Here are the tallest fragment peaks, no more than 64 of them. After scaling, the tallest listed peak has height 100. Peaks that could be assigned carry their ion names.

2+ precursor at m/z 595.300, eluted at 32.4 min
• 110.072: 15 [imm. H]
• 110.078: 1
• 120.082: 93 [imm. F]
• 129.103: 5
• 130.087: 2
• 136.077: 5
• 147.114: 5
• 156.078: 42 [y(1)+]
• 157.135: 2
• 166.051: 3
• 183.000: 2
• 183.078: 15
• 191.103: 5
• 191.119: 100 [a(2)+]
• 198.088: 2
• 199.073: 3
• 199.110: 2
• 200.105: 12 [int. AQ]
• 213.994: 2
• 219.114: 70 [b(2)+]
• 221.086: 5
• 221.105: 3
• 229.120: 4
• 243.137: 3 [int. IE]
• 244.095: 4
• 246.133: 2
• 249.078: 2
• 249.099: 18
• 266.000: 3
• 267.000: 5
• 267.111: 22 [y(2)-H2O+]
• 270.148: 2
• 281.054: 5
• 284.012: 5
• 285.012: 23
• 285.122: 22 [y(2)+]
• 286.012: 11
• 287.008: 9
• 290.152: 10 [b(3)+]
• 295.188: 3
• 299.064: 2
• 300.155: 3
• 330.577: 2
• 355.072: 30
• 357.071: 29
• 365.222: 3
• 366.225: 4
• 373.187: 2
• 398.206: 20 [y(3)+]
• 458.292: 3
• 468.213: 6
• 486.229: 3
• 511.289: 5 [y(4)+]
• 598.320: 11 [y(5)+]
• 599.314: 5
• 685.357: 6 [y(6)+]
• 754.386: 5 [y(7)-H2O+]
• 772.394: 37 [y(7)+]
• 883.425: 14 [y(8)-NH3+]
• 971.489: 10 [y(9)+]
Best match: AFAQSSSLIEH (very strong, 99%)
Calculated mass: 1188.5775 Da; Protein: Zinc finger and SCAN domain-containing protein 22 (ZSCAN22, P10073); Residues: 444-454; Taxon: Homo sapiens; Measured neutral mass: 1188.585 Da

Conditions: Sample organism: Homo sapiens. Peptides were fragmented with HCD.